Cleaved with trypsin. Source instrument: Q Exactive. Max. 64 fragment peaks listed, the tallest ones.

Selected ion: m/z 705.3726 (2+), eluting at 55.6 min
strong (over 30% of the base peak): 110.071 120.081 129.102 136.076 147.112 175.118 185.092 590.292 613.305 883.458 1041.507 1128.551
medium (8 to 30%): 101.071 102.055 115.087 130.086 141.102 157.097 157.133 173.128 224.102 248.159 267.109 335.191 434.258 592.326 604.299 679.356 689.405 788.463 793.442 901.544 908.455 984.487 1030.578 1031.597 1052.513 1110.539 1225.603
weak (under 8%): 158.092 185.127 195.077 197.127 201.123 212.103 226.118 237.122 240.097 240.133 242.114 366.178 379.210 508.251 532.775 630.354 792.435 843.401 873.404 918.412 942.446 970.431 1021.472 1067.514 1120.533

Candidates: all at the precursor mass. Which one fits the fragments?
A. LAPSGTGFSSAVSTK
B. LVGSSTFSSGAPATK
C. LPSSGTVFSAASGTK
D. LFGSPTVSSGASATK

A; LAPSGTGFSSAVSTK.

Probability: 90%
Fragment matches: 147.112 y1; 248.159 y2; 335.191 y3; 434.258 y4; 592.326 y6; 679.356 y7; 883.458 y9; 984.487 y10; 1041.507 y11; 1128.551 y12; 1225.603 y13; 613.305 y13^2+; 185.127 b2; 129.102 y1-H2O; 130.086 y1-NH3; 1110.539 y12-H2O; 604.299 y13-H2O^2+; 157.133 a2; 224.102 internal PSG-H2O; 242.114 internal PSG; 120.081 imm. F